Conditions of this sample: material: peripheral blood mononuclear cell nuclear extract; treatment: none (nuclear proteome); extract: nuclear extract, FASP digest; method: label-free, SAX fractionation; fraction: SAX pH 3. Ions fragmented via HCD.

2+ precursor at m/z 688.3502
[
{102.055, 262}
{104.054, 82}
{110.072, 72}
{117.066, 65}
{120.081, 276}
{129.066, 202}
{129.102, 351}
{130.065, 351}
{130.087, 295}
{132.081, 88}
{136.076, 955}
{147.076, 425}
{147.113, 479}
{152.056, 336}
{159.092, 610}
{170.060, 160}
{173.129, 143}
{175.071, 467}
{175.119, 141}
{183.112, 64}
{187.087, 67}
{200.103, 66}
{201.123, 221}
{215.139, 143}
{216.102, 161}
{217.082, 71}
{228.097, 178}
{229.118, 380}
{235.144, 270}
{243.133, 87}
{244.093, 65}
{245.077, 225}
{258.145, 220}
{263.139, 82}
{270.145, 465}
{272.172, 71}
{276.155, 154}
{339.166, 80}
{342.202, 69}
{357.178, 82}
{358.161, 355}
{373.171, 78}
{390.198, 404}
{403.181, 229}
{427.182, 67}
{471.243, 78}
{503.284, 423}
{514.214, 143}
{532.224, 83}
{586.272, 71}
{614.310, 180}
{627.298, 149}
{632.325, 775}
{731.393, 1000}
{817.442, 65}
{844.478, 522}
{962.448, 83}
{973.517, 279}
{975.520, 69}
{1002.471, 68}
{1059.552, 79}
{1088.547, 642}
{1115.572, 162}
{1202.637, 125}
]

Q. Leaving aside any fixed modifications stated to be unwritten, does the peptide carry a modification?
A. The answer is no.

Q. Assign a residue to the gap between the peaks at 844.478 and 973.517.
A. A gap of 129.039 fits glutamate (E), residue mass 129.043.

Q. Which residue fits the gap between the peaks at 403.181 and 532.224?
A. The interval measures 129.043 and matches glutamate (E), residue mass 129.043.

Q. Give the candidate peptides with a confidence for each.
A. {"SSLDELVELNEK": "99%"}

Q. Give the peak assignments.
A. 102.055: Imm-E, 129.102: y1-H2O, 130.087: y1-NH3, 147.076: a2, 147.113: y1, 173.129: int(SL-CO), 175.071: b2, 183.112: int(SL-H2O), 201.123: int(SL), 215.139: int(EL-CO), 217.082: int(DE-CO), 229.118: int(LD), 243.133: int(EL), 244.093: int(NE), 245.077: int(DE), 258.145: y2-H2O, 270.145: b3-H2O, 276.155: y2, 339.166: int(ELN-H2O), 342.202: int(ELV), 357.178: int(ELN), 358.161: int(LDE), 373.171: y3-NH3, 390.198: y3, 403.181: b4, 471.243: int(LDEL), 503.284: y4, 514.214: b5-H2O, 532.224: b5, 614.310: y5-H2O, 627.298: b6-H2O, 632.325: y5, 731.393: y6, 844.478: y7, 973.517: y8, 1088.547: y9